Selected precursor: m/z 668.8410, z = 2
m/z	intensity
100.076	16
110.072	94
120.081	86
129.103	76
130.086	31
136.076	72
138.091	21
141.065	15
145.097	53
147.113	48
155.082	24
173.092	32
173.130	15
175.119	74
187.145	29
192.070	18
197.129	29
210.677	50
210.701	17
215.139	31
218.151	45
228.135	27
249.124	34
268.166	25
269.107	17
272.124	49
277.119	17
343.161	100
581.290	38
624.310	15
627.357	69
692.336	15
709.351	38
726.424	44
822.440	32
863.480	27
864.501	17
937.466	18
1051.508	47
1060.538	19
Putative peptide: ATLNDIQSFEAK
Confidence: secure
Other possibilities: none found
Monoisotopic mass: 1335.6670 Da; Explained intensity: 45%
Annotated peaks:
343.161,LND internal
120.081,imm F
129.103,y1-18
145.097,a2
147.113,y1
1051.508,y9
218.151,y2
581.290,y5
709.351,y6
173.092,b2
822.440,y7
130.086,y1-17
268.166,b3-18
155.082,b2-18
937.466,y8

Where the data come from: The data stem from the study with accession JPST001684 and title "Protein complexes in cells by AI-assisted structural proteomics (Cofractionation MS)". The sample material stems from Bacillus subtilis subsp. subtilis str. 168. Sample conditions: strain: 168. Digest: trypsin. Which instrument? Q Exactive.